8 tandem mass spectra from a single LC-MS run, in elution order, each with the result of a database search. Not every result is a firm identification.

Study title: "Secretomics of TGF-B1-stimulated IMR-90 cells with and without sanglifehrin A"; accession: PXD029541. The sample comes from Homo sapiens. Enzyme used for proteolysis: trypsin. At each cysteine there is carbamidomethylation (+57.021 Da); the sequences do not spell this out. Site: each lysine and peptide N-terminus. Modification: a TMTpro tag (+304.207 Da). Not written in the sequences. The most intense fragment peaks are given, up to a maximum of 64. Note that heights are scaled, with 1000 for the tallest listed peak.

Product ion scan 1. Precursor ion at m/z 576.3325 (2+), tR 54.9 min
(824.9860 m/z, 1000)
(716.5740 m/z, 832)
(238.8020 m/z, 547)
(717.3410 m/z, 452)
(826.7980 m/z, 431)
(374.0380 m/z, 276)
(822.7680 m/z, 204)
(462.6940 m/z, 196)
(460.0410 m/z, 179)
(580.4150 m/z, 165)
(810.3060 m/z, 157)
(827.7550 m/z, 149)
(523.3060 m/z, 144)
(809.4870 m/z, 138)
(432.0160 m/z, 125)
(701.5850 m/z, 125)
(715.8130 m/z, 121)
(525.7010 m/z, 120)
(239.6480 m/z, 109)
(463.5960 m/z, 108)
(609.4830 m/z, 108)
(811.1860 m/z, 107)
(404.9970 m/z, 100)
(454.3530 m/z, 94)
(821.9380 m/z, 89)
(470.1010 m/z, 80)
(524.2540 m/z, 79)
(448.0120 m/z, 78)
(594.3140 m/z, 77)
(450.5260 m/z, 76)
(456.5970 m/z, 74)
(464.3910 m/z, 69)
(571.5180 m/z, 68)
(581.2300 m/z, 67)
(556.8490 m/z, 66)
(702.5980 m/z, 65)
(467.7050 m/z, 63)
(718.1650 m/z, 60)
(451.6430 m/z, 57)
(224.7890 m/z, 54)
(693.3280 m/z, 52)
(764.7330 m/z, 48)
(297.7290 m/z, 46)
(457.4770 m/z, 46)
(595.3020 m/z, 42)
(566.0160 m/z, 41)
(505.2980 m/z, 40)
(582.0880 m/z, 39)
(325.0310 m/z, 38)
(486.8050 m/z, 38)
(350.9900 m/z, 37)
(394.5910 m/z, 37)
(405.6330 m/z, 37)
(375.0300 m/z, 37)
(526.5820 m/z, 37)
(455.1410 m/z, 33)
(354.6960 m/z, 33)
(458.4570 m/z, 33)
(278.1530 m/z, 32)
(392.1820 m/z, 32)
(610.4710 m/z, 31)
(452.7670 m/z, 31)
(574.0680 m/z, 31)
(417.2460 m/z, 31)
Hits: unassigned

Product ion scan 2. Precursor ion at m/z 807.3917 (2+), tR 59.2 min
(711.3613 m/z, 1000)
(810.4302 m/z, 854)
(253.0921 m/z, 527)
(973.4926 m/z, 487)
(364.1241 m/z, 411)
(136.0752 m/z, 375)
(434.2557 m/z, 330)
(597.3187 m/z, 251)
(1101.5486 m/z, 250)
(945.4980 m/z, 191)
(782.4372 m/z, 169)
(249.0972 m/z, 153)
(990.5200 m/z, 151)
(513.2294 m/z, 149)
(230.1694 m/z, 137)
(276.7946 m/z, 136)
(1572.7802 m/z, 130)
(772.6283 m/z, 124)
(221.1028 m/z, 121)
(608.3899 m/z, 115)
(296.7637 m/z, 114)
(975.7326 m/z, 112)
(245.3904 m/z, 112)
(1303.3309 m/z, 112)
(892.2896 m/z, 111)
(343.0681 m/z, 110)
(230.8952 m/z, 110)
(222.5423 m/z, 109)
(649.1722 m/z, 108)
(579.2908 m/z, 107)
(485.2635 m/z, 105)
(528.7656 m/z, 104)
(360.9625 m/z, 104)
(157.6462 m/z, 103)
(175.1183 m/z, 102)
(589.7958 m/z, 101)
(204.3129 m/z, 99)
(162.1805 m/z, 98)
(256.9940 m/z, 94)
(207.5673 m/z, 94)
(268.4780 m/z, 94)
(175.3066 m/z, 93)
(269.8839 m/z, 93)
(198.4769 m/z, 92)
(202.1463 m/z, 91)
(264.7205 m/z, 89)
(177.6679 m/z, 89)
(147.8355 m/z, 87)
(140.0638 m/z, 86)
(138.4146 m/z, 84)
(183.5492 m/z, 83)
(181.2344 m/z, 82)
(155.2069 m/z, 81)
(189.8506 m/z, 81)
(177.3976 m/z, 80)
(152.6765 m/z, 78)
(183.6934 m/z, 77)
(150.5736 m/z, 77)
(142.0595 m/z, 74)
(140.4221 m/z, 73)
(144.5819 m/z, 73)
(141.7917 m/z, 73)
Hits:
- EYNVYQHDEL, 70%
Fragment annotation:
(711.3613 m/z, 1000) (b3)
(810.4302 m/z, 854) (b4)
(253.0921 m/z, 527) (?)
(973.4926 m/z, 487) (b5)
(364.1241 m/z, 411) (?)
(136.0752 m/z, 375) (immonium Y)
(434.2557 m/z, 330) (b1)
(597.3187 m/z, 251) (b2)
(1101.5486 m/z, 250) (b6)
(945.4980 m/z, 191) (a5)
(782.4372 m/z, 169) (a4)
(249.0972 m/z, 153) (?)
(990.5200 m/z, 151) (?)
(513.2294 m/z, 149) (y4)
(230.1694 m/z, 137) (?)
(276.7946 m/z, 136) (?)
(1572.7802 m/z, 130) (?)
(772.6283 m/z, 124) (?)
(221.1028 m/z, 121) (?)
(608.3899 m/z, 115) (?)
(296.7637 m/z, 114) (?)
(975.7326 m/z, 112) (?)
(245.3904 m/z, 112) (?)
(1303.3309 m/z, 112) (?)
(892.2896 m/z, 111) (?)
(343.0681 m/z, 110) (?)
(230.8952 m/z, 110) (?)
(222.5423 m/z, 109) (?)
(649.1722 m/z, 108) (?)
(579.2908 m/z, 107) (?)
(485.2635 m/z, 105) (?)
(528.7656 m/z, 104) (?)
(360.9625 m/z, 104) (?)
(157.6462 m/z, 103) (?)
(175.1183 m/z, 102) (?)
(589.7958 m/z, 101) (?)
(204.3129 m/z, 99) (?)
(162.1805 m/z, 98) (?)
(256.9940 m/z, 94) (?)
(207.5673 m/z, 94) (?)
(268.4780 m/z, 94) (?)
(175.3066 m/z, 93) (?)
(269.8839 m/z, 93) (?)
(198.4769 m/z, 92) (?)
(202.1463 m/z, 91) (?)
(264.7205 m/z, 89) (?)
(177.6679 m/z, 89) (?)
(147.8355 m/z, 87) (?)
(140.0638 m/z, 86) (?)
(138.4146 m/z, 84) (?)
(183.5492 m/z, 83) (?)
(181.2344 m/z, 82) (?)
(155.2069 m/z, 81) (?)
(189.8506 m/z, 81) (?)
(177.3976 m/z, 80) (?)
(152.6765 m/z, 78) (?)
(183.6934 m/z, 77) (?)
(150.5736 m/z, 77) (?)
(142.0595 m/z, 74) (?)
(140.4221 m/z, 73) (?)
(144.5819 m/z, 73) (?)
(141.7917 m/z, 73) (?)

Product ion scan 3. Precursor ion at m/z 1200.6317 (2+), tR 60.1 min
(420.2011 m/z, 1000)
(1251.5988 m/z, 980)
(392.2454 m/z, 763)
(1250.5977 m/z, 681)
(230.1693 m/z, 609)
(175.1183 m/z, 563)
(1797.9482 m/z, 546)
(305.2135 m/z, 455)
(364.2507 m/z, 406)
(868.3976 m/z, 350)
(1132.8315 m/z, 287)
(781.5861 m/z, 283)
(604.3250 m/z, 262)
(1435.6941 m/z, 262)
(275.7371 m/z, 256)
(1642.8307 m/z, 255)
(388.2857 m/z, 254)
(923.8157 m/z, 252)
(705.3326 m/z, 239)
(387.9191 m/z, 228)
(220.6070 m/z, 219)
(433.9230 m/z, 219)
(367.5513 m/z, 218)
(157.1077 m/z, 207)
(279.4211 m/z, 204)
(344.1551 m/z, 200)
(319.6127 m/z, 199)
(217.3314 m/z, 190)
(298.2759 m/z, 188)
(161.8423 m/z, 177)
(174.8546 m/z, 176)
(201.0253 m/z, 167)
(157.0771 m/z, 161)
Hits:
- SPDNKPVWYGLDMNR, 95%
Fragment annotation:
(420.2011 m/z, 1000) (y3)
(1251.5988 m/z, 980) (y10 M+1)
(392.2454 m/z, 763) (b1)
(1250.5977 m/z, 681) (y10)
(230.1693 m/z, 609) (?)
(175.1183 m/z, 563) (y1)
(1797.9482 m/z, 546) (?)
(305.2135 m/z, 455) (cleaved tag)
(364.2507 m/z, 406) (a1)
(868.3976 m/z, 350) (y7)
(1132.8315 m/z, 287) (?)
(781.5861 m/z, 283) (?)
(604.3250 m/z, 262) (b3)
(1435.6941 m/z, 262) (?)
(275.7371 m/z, 256) (?)
(1642.8307 m/z, 255) (?)
(388.2857 m/z, 254) (?)
(923.8157 m/z, 252) (?)
(705.3326 m/z, 239) (y6)
(387.9191 m/z, 228) (?)
(220.6070 m/z, 219) (?)
(433.9230 m/z, 219) (?)
(367.5513 m/z, 218) (?)
(157.1077 m/z, 207) (y1-H2O)
(279.4211 m/z, 204) (?)
(344.1551 m/z, 200) (?)
(319.6127 m/z, 199) (?)
(217.3314 m/z, 190) (?)
(298.2759 m/z, 188) (?)
(161.8423 m/z, 177) (?)
(174.8546 m/z, 176) (?)
(201.0253 m/z, 167) (?)
(157.0771 m/z, 161) (?)

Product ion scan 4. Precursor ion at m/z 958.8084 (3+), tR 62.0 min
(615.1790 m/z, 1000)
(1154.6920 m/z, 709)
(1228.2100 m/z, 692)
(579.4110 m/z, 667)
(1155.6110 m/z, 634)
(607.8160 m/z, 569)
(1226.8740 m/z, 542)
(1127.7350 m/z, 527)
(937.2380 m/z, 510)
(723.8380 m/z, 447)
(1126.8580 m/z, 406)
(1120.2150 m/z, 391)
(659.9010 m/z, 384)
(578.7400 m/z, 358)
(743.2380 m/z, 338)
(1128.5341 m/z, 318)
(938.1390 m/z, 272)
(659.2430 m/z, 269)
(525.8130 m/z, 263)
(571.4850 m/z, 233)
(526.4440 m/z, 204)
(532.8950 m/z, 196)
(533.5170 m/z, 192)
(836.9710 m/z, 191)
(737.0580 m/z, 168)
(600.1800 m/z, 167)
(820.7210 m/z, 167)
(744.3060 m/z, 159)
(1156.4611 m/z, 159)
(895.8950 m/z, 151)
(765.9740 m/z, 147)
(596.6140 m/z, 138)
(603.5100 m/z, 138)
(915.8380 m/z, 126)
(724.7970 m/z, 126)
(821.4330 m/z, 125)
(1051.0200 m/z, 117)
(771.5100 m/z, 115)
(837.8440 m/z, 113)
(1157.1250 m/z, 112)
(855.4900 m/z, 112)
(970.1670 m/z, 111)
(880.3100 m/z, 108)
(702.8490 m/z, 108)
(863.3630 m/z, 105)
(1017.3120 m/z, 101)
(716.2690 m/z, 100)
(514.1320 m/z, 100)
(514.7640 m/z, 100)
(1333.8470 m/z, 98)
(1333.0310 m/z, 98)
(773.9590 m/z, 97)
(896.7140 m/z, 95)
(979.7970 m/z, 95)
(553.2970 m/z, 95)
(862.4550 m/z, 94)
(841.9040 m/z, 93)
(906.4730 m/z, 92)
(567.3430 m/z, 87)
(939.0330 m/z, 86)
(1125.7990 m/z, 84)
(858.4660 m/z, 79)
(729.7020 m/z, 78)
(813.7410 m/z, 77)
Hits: unassigned

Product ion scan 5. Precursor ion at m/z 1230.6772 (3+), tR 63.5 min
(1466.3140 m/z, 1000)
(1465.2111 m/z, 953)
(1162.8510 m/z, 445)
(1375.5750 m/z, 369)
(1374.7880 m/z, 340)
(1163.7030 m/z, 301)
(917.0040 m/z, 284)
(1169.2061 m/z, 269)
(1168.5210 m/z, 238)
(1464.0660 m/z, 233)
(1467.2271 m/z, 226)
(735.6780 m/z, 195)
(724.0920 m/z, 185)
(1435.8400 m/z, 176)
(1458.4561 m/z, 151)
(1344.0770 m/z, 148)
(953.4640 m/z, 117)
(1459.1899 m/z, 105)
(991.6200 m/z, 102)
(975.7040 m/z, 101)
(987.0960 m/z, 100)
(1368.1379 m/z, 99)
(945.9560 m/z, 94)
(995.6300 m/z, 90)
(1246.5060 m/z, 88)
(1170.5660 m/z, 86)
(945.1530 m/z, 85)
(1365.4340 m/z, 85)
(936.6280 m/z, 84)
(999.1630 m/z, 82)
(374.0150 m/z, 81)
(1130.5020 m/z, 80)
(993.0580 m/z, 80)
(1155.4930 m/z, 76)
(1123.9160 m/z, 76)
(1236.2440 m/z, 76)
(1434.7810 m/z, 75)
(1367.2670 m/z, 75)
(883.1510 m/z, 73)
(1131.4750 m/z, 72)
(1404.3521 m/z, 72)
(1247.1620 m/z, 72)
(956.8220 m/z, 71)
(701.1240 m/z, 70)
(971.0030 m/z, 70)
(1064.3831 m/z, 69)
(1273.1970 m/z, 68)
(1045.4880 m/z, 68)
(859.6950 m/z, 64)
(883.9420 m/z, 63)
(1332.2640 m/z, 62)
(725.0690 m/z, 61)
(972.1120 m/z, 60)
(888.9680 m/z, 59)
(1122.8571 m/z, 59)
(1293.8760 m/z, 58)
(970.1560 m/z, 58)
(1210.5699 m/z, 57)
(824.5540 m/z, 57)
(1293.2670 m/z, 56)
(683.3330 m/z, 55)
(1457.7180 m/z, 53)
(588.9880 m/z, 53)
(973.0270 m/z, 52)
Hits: none found

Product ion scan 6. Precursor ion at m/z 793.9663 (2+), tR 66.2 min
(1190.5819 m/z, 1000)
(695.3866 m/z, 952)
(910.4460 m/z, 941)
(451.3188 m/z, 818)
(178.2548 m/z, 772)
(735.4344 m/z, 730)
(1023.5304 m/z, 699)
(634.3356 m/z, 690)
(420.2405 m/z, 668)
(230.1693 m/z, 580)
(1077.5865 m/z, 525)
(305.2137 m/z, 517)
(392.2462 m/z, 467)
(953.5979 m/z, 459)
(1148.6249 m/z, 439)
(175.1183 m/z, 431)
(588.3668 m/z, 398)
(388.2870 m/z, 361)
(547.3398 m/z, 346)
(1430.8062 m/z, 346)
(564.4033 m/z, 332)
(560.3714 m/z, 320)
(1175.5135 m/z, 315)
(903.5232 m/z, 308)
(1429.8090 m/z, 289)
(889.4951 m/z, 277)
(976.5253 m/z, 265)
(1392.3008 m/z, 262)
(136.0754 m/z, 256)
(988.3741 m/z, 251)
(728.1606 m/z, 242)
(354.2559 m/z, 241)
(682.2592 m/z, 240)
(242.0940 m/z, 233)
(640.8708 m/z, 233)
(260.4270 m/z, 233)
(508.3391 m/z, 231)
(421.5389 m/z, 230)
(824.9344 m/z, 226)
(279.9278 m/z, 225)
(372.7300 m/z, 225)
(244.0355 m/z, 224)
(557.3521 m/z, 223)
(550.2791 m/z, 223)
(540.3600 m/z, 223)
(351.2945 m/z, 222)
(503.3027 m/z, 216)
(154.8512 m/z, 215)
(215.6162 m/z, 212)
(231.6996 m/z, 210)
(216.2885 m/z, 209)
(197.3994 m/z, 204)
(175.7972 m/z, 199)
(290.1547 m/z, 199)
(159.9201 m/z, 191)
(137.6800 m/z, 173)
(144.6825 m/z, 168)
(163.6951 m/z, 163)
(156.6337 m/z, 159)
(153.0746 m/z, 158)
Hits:
- DVDFELIK, 55%
Fragment annotation:
(1190.5819 m/z, 1000) (?)
(695.3866 m/z, 952) (?)
(910.4460 m/z, 941) (b5)
(451.3188 m/z, 818) (y1)
(178.2548 m/z, 772) (?)
(735.4344 m/z, 730) (?)
(1023.5304 m/z, 699) (b6)
(634.3356 m/z, 690) (b3)
(420.2405 m/z, 668) (b1)
(230.1693 m/z, 580) (?)
(1077.5865 m/z, 525) (?)
(305.2137 m/z, 517) (cleaved tag)
(392.2462 m/z, 467) (a1)
(953.5979 m/z, 459) (y5)
(1148.6249 m/z, 439) (?)
(175.1183 m/z, 431) (?)
(588.3668 m/z, 398) (?)
(388.2870 m/z, 361) (?)
(547.3398 m/z, 346) (?)
(1430.8062 m/z, 346) (?)
(564.4033 m/z, 332) (y2)
(560.3714 m/z, 320) (?)
(1175.5135 m/z, 315) (?)
(903.5232 m/z, 308) (?)
(1429.8090 m/z, 289) (?)
(889.4951 m/z, 277) (?)
(976.5253 m/z, 265) (?)
(1392.3008 m/z, 262) (?)
(136.0754 m/z, 256) (?)
(988.3741 m/z, 251) (?)
(728.1606 m/z, 242) (?)
(354.2559 m/z, 241) (?)
(682.2592 m/z, 240) (?)
(242.0940 m/z, 233) (?)
(640.8708 m/z, 233) (?)
(260.4270 m/z, 233) (?)
(508.3391 m/z, 231) (?)
(421.5389 m/z, 230) (?)
(824.9344 m/z, 226) (?)
(279.9278 m/z, 225) (?)
(372.7300 m/z, 225) (?)
(244.0355 m/z, 224) (?)
(557.3521 m/z, 223) (?)
(550.2791 m/z, 223) (?)
(540.3600 m/z, 223) (?)
(351.2945 m/z, 222) (?)
(503.3027 m/z, 216) (?)
(154.8512 m/z, 215) (?)
(215.6162 m/z, 212) (?)
(231.6996 m/z, 210) (?)
(216.2885 m/z, 209) (?)
(197.3994 m/z, 204) (?)
(175.7972 m/z, 199) (?)
(290.1547 m/z, 199) (?)
(159.9201 m/z, 191) (?)
(137.6800 m/z, 173) (?)
(144.6825 m/z, 168) (?)
(163.6951 m/z, 163) (?)
(156.6337 m/z, 159) (?)
(153.0746 m/z, 158) (?)
Another precursor seems to contribute: SPVFLYEDHTGKPGPEDYPLFR (4+, m/z 793.92): y1 175.1183, b3 588.3668, y5 695.3866, b4 735.4344, y10 1190.5819

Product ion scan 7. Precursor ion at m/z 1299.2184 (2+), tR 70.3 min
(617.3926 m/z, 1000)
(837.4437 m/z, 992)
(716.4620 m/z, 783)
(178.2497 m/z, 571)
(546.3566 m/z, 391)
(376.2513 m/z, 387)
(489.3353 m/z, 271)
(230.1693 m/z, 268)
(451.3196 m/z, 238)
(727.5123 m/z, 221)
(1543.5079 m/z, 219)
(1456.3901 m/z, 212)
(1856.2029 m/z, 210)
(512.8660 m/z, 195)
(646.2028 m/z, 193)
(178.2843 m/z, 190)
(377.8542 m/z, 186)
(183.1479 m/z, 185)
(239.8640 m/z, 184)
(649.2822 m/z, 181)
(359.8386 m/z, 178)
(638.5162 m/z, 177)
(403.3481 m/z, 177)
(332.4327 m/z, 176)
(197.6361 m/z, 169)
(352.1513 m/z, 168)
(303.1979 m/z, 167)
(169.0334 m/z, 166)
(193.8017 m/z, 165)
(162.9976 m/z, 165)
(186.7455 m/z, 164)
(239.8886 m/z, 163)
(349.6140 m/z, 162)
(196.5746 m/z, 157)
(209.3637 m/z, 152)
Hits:
- AIGAVPLIQGEYMIPCEK, 90%
Fragment annotation:
(617.3926 m/z, 1000) (b4)
(837.4437 m/z, 992) (y4)
(716.4620 m/z, 783) (b5)
(178.2497 m/z, 571) (?)
(546.3566 m/z, 391) (b3)
(376.2513 m/z, 387) (b1)
(489.3353 m/z, 271) (b2)
(230.1693 m/z, 268) (?)
(451.3196 m/z, 238) (y1)
(727.5123 m/z, 221) (?)
(1543.5079 m/z, 219) (?)
(1456.3901 m/z, 212) (?)
(1856.2029 m/z, 210) (?)
(512.8660 m/z, 195) (?)
(646.2028 m/z, 193) (?)
(178.2843 m/z, 190) (?)
(377.8542 m/z, 186) (?)
(183.1479 m/z, 185) (?)
(239.8640 m/z, 184) (?)
(649.2822 m/z, 181) (?)
(359.8386 m/z, 178) (?)
(638.5162 m/z, 177) (?)
(403.3481 m/z, 177) (?)
(332.4327 m/z, 176) (?)
(197.6361 m/z, 169) (?)
(352.1513 m/z, 168) (?)
(303.1979 m/z, 167) (?)
(169.0334 m/z, 166) (?)
(193.8017 m/z, 165) (?)
(162.9976 m/z, 165) (?)
(186.7455 m/z, 164) (?)
(239.8886 m/z, 163) (?)
(349.6140 m/z, 162) (?)
(196.5746 m/z, 157) (?)
(209.3637 m/z, 152) (?)

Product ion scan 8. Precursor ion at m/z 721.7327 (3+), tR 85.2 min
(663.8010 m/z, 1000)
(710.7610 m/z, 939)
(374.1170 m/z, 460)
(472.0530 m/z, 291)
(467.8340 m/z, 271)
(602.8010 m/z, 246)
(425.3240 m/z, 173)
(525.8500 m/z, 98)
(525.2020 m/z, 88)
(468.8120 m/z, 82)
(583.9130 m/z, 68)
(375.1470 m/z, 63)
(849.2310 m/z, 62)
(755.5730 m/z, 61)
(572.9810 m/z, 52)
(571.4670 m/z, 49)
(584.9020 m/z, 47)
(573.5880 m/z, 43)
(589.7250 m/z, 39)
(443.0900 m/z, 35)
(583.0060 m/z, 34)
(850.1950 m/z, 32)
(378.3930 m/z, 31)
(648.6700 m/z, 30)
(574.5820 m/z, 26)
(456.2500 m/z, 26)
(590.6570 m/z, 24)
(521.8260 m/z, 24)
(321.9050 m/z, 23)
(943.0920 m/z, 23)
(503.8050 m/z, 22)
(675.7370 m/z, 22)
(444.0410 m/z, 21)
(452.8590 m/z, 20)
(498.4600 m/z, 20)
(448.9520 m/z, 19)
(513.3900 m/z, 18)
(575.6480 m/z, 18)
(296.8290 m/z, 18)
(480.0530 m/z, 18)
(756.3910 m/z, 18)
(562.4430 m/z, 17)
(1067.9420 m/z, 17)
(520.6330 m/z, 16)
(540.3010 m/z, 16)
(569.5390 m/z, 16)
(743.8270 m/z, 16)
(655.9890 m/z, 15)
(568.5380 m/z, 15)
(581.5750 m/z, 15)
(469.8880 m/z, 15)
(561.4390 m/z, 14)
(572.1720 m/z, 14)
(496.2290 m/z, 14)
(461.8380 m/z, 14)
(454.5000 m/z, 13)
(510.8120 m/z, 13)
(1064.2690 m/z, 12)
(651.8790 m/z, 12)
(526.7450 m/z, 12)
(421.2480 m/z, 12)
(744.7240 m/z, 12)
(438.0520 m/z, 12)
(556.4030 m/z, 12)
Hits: unidentified